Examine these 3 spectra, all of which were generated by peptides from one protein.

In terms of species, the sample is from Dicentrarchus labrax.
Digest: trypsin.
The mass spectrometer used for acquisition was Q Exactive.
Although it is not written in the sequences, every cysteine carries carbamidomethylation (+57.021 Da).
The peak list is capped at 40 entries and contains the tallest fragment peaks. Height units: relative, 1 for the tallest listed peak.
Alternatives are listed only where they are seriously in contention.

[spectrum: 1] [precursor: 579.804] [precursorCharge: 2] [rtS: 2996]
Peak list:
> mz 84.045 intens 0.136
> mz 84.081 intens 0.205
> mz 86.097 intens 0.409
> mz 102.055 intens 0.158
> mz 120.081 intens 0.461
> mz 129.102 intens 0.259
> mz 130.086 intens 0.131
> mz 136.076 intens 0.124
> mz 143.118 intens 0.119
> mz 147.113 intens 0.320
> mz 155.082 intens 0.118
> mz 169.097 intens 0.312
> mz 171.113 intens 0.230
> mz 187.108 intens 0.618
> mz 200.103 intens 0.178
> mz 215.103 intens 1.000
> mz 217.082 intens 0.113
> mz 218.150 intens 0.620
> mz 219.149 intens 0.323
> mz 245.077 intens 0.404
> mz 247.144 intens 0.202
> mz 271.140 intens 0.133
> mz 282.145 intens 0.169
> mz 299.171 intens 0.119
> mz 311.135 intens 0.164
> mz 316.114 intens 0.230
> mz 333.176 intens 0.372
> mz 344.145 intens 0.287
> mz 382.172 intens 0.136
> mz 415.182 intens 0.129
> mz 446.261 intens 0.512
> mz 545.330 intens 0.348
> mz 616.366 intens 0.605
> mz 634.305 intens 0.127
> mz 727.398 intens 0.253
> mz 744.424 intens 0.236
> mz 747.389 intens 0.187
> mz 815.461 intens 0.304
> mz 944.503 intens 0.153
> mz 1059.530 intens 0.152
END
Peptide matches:
#1 VDEAQAVLDAK: 99%
Peaks accounted for: b2 = 215.103, y2 = 218.150, a2 = 187.108, y6 = 616.366, y4 = 446.261, imm(L/I) = 86.097, int DE = 245.077, y3 = 333.176, y5 = 545.330, y1 = 147.113, y8 = 815.461, b3 = 344.145, y1-H2O = 129.102, y7-NH3 = 727.398, y7 = 744.424, int AV = 171.113, int DEA = 316.114, imm(K-NH3) = 84.081, int AQ = 200.103, imm(E) = 102.055, y9 = 944.503, y10 = 1059.530, imm(E-H2O) = 84.045, int AQA = 271.140, y1-NH3 = 130.086, b4 = 415.182, int AV-CO = 143.118, int QAV = 299.171, int DE-CO = 217.082

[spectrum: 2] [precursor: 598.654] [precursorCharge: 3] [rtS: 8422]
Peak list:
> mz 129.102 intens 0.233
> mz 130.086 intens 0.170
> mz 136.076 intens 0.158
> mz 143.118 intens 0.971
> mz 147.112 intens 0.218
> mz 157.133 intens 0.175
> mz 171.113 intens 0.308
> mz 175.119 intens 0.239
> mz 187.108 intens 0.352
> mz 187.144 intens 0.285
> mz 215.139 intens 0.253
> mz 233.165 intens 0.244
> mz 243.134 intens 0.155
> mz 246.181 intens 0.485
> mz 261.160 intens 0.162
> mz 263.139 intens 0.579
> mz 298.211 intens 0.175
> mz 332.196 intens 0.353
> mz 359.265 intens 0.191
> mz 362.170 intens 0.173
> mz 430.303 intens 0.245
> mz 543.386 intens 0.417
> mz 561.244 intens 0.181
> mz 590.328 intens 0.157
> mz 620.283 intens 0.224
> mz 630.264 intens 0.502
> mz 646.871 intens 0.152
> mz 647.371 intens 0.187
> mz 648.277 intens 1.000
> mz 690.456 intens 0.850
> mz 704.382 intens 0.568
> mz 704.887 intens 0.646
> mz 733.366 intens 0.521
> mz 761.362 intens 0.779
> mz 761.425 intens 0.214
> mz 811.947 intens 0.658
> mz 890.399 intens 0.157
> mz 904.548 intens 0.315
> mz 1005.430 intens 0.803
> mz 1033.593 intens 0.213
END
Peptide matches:
#1 REMSGSLEDVFLAIVK: 99%
Peaks accounted for: b6 = 648.277, y6 = 690.456, b9 = 1005.430, b7 = 761.362, a7 = 733.366, b6-H2O = 630.264, y2 = 246.181, y5 = 543.386, int FLA = 332.196, y8 = 904.548, int LE-CO = 215.139, y4 = 430.303, int FL-CO = 233.165, y1-H2O = 129.102, a6 = 620.283, y1 = 147.112, y9 = 1033.593, y3 = 359.265, b5 = 561.244, int LAI = 298.211, int DVF = 362.170, y1-NH3 = 130.086, int FL = 261.160, b8 = 890.399, int LE = 243.134

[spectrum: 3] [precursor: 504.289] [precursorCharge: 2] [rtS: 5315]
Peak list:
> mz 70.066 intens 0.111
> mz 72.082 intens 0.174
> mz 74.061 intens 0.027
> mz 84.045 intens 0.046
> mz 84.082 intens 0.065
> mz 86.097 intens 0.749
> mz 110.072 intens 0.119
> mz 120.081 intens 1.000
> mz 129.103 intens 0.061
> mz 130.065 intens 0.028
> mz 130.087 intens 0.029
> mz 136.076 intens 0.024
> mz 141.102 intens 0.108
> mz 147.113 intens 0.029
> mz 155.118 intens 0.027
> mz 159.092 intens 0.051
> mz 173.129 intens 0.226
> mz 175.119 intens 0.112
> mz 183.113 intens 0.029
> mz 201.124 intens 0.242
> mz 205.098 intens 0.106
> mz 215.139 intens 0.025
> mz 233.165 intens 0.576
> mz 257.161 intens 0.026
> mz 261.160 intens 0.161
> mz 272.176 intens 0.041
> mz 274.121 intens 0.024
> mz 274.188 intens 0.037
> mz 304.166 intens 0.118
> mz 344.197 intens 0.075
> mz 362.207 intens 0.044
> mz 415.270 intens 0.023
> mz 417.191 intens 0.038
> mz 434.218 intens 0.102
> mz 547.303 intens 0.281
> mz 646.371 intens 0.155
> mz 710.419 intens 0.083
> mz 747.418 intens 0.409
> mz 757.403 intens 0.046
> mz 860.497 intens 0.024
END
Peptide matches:
#1 FLTVLCVR: 99%
Peaks accounted for: imm(F) = 120.081, imm(L/I) = 86.097, a2 = 233.165, y6 = 747.418, y4 = 547.303, int TV = 201.124, int TV-CO = 173.129, imm(V) = 72.082, b2 = 261.160, y5 = 646.371, y1 = 175.119, y3 = 434.218, b3-H2O = 344.197, b3 = 362.207, y3-NH3 = 417.191, y2 = 274.188, int TV-H2O = 183.113, imm(T) = 74.061, y2-NH3 = 257.161, int LT = 215.139, int LC = 274.121, y7 = 860.497

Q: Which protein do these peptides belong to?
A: Annexin (anxa4, A0A8C4E9A3).

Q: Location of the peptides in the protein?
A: VDEAQAVLDAK (171-181), FLTVLCVR (198-205), REMSGSLEDVFLAIVK (231-246).

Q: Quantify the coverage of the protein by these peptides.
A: 35 of 323 residues, which is 11%.